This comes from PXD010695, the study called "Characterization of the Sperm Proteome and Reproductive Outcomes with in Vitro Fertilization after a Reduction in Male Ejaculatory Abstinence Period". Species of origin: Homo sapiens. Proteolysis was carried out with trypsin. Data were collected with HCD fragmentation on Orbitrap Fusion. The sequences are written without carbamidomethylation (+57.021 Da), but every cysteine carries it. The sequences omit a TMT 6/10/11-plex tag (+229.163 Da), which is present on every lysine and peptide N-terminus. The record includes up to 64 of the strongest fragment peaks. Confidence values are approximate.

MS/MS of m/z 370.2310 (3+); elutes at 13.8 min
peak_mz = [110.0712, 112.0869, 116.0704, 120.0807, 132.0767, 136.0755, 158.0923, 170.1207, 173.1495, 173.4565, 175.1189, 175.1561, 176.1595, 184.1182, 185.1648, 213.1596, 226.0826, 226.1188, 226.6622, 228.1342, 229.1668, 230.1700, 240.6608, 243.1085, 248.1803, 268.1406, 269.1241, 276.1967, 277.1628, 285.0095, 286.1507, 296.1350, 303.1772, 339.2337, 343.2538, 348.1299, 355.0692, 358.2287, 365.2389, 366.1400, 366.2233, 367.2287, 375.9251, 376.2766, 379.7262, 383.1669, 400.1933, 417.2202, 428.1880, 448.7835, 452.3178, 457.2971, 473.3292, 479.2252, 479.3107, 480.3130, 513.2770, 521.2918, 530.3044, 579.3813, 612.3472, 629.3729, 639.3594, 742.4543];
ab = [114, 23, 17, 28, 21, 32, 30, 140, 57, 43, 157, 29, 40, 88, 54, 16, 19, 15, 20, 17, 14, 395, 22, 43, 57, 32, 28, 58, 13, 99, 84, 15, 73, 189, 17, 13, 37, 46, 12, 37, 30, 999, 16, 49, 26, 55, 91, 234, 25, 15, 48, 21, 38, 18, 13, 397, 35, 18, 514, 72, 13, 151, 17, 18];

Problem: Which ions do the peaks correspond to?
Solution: 367.2287 is b1, 530.3044 is y4, 480.3130 is b2, 230.1700 is whole tag, 417.2202 is y3, 339.2337 is a1, 175.1189 is y1, 629.3729 is y5, 110.0712 is imm. H, 400.1933 is y3-NH3, 184.1182 is b1^2, 286.1507 is y2-NH3, 303.1772 is y2, 579.3813 is b3, 185.1648 is internal LV-CO, 452.3178 is a2, 243.1085 is internal NQ, 513.2770 is y4-NH3, 158.0923 is y1-NH3, 112.0869 is imm. R-NH3, 240.6608 is b2^2, 742.4543 is y6, 228.1342 is internal LN, 213.1596 is internal LV, 612.3472 is y5-NH3

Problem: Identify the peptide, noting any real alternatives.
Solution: {"HLVLNQR": "99%"}

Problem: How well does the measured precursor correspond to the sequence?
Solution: m/z calculated: 370.2311. Resulting error: -0.4 ppm.

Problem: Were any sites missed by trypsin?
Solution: The peptide contains none.

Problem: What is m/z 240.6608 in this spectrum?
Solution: The annotation at m/z 240.6608 is b2^2, which stands for the first 2 residues (HL), charge 2+.

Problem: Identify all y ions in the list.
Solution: y1, y2, y3, y4, y5 and y6.